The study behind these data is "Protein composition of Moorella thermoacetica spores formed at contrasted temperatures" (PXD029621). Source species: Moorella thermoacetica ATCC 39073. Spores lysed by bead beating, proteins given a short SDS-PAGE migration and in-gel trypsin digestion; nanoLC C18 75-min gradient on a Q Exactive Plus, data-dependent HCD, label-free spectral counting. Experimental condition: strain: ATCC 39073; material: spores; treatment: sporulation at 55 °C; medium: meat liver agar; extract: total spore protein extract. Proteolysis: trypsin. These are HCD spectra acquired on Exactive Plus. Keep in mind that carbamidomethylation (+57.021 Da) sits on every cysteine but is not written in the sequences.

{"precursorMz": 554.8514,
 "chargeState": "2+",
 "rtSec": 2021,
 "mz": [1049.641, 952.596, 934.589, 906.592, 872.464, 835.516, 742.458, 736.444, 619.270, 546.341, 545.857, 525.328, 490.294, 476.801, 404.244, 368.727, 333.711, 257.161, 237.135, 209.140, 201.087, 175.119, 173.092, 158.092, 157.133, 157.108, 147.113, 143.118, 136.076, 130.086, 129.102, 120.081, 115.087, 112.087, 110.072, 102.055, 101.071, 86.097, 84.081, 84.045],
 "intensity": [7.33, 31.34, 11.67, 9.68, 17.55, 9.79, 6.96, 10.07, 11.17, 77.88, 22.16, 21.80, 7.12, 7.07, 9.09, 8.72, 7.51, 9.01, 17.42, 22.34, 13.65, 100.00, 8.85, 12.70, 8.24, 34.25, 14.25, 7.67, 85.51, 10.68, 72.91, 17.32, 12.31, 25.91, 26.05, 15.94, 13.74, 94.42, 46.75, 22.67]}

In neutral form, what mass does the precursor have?
The neutral mass is 1107.688 Da, from (m/z − 1.00728) × 2.

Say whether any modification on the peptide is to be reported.
No modification to report.

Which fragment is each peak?
| m/z | ion |
|---|---|
| 175.119 | y1 |
| 742.458 | y6 |
| 952.596 | y8 |
| 476.801 | y8++ |
| 736.444 | b6 |
| 368.727 | b6++ |
| 835.516 | b7 |
| 934.589 | b8 |
| 157.108 | y1-H2O |
| 158.092 | y1-NH3 |
| 257.161 | y2-NH3 |
| 237.135 | b2-NH3 |
| 906.592 | a8 |
| 546.341 | precursor-NH3++ |
| 84.045 | imm(Q-NH3) |
| 86.097 | imm(L/I) |
| 101.071 | imm(Q) |
| 112.087 | imm(R-NH3) |

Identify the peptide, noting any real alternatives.
RPLLQQVVR
Certainty: confident, 99%

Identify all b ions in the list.
b6, b7 and b8.